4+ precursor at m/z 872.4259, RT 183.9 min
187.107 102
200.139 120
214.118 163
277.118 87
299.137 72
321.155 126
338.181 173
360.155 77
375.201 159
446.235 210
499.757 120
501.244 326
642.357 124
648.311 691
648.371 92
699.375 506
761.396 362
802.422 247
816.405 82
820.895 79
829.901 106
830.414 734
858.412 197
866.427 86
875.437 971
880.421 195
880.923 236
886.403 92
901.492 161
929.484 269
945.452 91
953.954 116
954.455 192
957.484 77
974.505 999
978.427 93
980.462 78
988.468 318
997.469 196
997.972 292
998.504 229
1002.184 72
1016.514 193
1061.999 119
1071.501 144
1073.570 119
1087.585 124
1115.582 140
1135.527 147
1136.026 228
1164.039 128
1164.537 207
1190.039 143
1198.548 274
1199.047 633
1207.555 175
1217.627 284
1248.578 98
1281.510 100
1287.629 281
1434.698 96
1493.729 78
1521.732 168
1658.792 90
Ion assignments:
338.181	y2
501.244	y3
648.311	y4
761.396	y5
875.437	y6
974.505	y7
1073.570	y8
1217.627	y10
1493.729	y12
642.357	b6
699.375	b7
830.414	b8
929.484	b9
1016.514	b10
1115.582	b11
1287.629	b13
1434.698	b14
1521.732	b15
1658.792	b16
829.901	b16 2+
880.421	b17 2+
953.954	b18 2+
997.469	b19 2+
1135.527	b21 2+
1164.039	b22 2+
1207.555	b23 2+
321.155	y2-NH3
858.412	y6-NH3
957.484	y7-NH3
998.504	b10-H2O
499.757	b10-H2O 2+
820.895	b16-H2O 2+
988.468	b19-H2O 2+
1061.999	b20-H2O 2+
1198.548	b23-H2O 2+
1199.047	b23-NH3 2+
1248.578	b24-NH3 2+
802.422	a8
901.492	a9
1087.585	a11
187.107	internal SV
214.118	internal VN
277.118	internal FE
375.201	internal NLF
880.923	b17 2+ iso1
954.455	b18 2+ iso1
997.972	b19 2+ iso1
1136.026	b21 2+ iso1
1164.537	b22 2+ iso1
Possible sequences:
#1 RISVGEGMVSVGDFSHTFSFEGSVVNLFYYR (0.99)
Monoisotopic mass: 3485.6714 Da; Mass error: +0.9 ppm; Matched intensity: 89%; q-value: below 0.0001; Protein: Bacteriochlorophyll a protein (fmoA, Q46393); Position in protein: 96-126; Organism: Chlorobaculum tepidum; Measured neutral mass: 3485.674 Da

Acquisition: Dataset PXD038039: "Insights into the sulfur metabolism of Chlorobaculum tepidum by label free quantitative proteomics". The biological source of the sample is Chlorobaculum tepidum TLS. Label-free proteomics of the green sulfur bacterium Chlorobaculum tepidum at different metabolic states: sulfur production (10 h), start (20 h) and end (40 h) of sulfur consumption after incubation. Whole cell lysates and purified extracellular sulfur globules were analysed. Sample conditions: material: whole cell lysate; time: 20 hours post incubation. Digestion of the proteins employed trypsin. For these spectra the fragmentation method was HCD.